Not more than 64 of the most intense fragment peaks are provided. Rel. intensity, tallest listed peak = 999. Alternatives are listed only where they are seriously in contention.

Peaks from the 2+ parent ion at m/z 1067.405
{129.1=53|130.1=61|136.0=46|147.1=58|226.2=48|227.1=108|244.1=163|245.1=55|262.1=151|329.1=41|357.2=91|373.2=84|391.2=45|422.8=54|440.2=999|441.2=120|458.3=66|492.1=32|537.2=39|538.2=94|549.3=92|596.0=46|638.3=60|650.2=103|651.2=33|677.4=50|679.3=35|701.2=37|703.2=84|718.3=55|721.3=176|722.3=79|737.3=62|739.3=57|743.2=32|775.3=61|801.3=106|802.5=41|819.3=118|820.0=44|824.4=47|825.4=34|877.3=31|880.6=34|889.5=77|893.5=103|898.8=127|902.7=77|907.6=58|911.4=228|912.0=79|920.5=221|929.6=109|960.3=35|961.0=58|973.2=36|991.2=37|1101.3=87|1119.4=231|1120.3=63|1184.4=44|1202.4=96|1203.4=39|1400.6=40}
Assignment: SRLT(ph)PTT(ph)PES(ph)SSTGTEDK - about even / SRLTPT(ph)T(ph)PES(ph)SSTGTEDK - less likely / SRLT(ph)PTT(ph)PESS(ph)STGTEDK - less likely / SRLT(ph)PT(ph)TPES(ph)SSTGTEDK - less likely
Protein: Sequestosome-1 (Sqstm1, Q64337)
Ions assigned, assuming the first: 129.1 is y1-H2O; 130.1 is y1-NH3; 147.1 is y1; 226.2 is b2-H2O; 227.1 is b2-NH3; 244.1 is b2; 262.1 is y2; 329.1 is a3; 357.2 is b3; 373.2 is y3-H2O; 391.2 is y3; 440.2 is b4-H3PO4; 441.2 is b4-H3PO4 13C; 492.1 is y4; 537.2 is b5-H3PO4; 538.2 is b4; 549.3 is y5; 638.3 is b6-H3PO4; 650.2 is y6 or b11-H3PO4++; 718.3 is b6-H2O; 737.3 is y7; 819.3 is b7-H3PO4; 824.4 is y8; 893.5 is y9-H3PO4; 973.2 is y9-H2O; 1119.4 is y11-H3PO4

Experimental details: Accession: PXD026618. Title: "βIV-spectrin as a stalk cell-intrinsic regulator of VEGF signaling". Sample from Mus musculus. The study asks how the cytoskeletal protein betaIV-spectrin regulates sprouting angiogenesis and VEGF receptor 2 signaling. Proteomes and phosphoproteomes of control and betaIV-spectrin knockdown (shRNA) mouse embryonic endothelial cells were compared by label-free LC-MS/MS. Data were collected on Orbitrap Fusion Lumos. Expect fragment mass errors of up to 0.5 m/z.